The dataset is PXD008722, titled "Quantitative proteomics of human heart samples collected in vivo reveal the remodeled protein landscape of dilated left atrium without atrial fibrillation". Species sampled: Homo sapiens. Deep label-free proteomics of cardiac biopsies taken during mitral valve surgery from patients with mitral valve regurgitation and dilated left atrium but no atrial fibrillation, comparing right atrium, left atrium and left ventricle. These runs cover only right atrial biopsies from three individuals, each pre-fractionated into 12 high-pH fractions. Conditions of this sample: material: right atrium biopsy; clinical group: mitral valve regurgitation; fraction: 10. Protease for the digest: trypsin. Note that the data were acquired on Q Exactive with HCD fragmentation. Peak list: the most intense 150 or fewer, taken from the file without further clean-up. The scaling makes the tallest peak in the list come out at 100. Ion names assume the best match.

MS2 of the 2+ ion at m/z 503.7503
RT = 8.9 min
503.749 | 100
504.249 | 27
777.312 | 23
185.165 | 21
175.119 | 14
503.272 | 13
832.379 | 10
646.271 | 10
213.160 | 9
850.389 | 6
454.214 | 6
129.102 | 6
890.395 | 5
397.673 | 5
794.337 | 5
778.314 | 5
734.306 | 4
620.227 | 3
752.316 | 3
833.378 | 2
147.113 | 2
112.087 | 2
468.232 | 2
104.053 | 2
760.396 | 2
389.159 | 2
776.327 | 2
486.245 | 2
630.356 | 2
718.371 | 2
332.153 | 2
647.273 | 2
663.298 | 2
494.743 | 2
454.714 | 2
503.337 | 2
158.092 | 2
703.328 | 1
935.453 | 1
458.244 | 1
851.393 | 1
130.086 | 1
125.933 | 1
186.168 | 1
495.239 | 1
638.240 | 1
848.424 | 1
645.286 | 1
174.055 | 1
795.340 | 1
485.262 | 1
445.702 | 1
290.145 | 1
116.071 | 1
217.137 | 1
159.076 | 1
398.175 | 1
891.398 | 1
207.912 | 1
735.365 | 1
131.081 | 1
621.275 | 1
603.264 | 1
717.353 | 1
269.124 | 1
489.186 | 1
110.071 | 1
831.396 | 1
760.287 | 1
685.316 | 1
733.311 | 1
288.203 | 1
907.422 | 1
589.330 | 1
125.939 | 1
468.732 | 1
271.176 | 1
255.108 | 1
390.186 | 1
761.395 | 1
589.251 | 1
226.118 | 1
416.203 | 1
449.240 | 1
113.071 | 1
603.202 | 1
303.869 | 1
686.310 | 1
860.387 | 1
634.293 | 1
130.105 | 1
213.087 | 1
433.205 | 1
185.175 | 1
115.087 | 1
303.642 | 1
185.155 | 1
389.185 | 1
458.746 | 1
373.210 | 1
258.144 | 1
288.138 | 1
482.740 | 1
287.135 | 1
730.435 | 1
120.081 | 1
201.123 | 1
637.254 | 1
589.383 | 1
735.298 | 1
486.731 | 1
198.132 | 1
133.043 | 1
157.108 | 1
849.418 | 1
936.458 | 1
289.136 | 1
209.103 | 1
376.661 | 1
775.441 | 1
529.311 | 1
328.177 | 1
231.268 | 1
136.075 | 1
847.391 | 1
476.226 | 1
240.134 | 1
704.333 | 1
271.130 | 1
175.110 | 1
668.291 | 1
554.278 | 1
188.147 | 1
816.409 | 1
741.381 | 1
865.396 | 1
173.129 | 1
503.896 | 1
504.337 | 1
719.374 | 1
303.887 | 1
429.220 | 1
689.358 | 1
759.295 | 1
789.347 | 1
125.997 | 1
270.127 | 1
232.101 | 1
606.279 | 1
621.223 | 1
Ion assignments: 175.119 is y1 +R, 290.145 is y2 +D, 606.279 is y4 +C(cam)R, 303.642 is y4++, 663.298 is y5 +G, 332.153 is y5++, 794.337 is y6 +M, 397.673 is y6++, 907.422 is y7 +I, 454.214 is y7++, 213.160 is b2 +VI, 717.353 is b6, 832.379 is b7 +D, 157.108 is y1-H2O, 158.092 is y1-NH3, 429.220 is y3-NH3, 589.251 is y4-NH3, 645.286 is y5-H2O, 646.271 is y5-NH3, 776.327 is y6-H2O, 777.312 is y6-NH3, 389.159 is y6-NH3++, 890.395 is y7-NH3, 445.702 is y7-NH3++, 185.165 is a2, 689.358 is a6, 494.743 is parent-H2O++, 503.749 is parent++, 489.186 is internal-GC(cam)RD, 104.053 is imm(M), 112.087 is imm(R-NH3), 133.043 is imm(C(cam)), 186.168 is a2 13C, 398.175 is y6++ 13C, 454.714 is y7++ 13C, 504.249 is parent++ 13C, 647.273 is y5-NH3 13C, 778.314 is y6-NH3 13C, 795.340 is y6 13C, 833.378 is b7 13C, 891.398 is y7-NH3 13C
Leading candidate: VIMGC(cam)RDR, probability 99%
Modifications: carbamidomethylation on C5; Formula: C39H71N15O12S2; Theoretical neutral mass: 1005.4848 Da; Intensity explained: 73%; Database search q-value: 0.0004; From protein: Retinol dehydrogenase 14 (RDH14, Q9HBH5); Protein positions: 70-77; Measured neutral mass: 1005.486 Da; Order not fixed by the main ion series: C5-R6